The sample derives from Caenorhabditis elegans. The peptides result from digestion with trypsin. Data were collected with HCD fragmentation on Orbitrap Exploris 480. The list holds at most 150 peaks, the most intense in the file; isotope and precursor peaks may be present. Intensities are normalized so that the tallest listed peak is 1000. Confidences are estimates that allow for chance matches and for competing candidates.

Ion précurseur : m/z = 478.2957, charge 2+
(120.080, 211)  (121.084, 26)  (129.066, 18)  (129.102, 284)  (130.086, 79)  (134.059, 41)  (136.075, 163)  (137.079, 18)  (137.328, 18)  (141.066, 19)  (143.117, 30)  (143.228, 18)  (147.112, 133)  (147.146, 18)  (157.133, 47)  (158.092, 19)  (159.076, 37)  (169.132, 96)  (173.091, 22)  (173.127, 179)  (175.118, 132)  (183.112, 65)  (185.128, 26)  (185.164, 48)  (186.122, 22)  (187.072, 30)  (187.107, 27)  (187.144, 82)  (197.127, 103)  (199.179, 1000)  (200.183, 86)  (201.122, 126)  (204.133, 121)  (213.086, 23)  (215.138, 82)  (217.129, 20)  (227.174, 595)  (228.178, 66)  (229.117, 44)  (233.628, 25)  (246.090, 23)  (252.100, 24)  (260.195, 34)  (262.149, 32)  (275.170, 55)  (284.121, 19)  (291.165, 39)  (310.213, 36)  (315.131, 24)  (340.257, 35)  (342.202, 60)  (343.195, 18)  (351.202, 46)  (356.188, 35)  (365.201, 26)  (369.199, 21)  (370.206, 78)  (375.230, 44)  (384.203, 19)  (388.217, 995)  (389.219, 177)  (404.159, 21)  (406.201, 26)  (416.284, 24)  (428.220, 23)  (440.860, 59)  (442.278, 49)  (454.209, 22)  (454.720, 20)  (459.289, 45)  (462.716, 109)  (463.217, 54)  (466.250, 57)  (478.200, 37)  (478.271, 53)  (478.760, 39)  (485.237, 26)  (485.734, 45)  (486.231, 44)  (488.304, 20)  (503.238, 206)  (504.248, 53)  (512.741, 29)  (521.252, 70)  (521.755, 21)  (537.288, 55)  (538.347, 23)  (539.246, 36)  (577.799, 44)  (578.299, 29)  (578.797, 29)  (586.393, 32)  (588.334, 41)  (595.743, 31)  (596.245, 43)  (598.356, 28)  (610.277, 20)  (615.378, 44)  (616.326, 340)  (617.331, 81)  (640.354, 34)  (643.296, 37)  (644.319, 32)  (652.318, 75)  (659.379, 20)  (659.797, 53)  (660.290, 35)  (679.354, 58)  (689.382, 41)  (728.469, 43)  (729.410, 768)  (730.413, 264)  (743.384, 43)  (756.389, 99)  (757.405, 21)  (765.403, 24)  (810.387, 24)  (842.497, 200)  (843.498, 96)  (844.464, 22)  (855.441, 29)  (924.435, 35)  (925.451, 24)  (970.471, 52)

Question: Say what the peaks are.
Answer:
m/z 199.179: a2
m/z 388.217: y4
m/z 729.410: y7
m/z 227.174: b2
m/z 616.326: y6
m/z 129.102: y1-H2O
m/z 730.413: y7 isotope
m/z 503.238: y5
m/z 842.497: y8
m/z 389.219: y4 isotope
m/z 147.112: y1
m/z 201.122: internal-ID-CO
m/z 204.133: y2
m/z 843.498: y8 isotope
m/z 200.183: a2 isotope
m/z 617.331: y6 isotope
m/z 130.086: y1-NH3
m/z 370.206: y4-H2O
m/z 228.178: b2 isotope
m/z 342.202: internal-IID
m/z 229.117: internal-ID
m/z 291.165: y3
m/z 340.257: b3
m/z 187.107: y2-NH3
m/z 485.237: y5-H2O
m/z 213.086: internal-DP
m/z 186.122: y2-H2O

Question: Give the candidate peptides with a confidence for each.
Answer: ILIIDPSGK [very high]

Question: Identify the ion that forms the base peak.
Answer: That's a2 at m/z 199.179, in other words the first 2 residues (IL), charge 1+, minus CO.